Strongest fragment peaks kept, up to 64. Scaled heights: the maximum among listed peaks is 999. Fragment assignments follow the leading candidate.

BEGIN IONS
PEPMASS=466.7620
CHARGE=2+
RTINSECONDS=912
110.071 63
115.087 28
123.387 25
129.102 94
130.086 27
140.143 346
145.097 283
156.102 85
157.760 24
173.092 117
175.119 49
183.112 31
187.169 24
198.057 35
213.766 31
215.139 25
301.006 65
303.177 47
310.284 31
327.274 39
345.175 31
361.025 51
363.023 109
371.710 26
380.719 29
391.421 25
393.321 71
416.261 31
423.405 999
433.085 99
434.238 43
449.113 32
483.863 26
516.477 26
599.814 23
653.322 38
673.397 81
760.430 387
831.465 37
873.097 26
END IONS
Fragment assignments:
760.430: y6
145.097: a2
173.092: b2
673.397: y5
175.119: y1
303.177: y2
831.465: y7
416.261: y3
345.175: internal SGK(+72.02)
380.719: y6^2+
371.710: y6-H2O^2+
Putative IDs:
* TASGK(+72.02)LQR, 0.85
Molecular formula: C38H69N13O14
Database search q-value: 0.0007
Observed mass: 931.509 Da
Residues whose order the peaks leave open: G4-K5

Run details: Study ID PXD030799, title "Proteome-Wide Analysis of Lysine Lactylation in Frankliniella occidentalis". Species: Frankliniella sp. BIOUG14947-G11. Survey of lysine lactylation across the proteome of the western flower thrips, a vector of plant viruses. Whole thrips proteins were digested and lactylated peptides were enriched with an anti-lactyllysine antibody; there are no experimental groups. Sample conditions: material: whole insect; extract: anti-lactyllysine immunoaffinity enrichment. Proteins were cut into peptides with trypsin. Instrument = Q Exactive HF; fragmentation = HCD.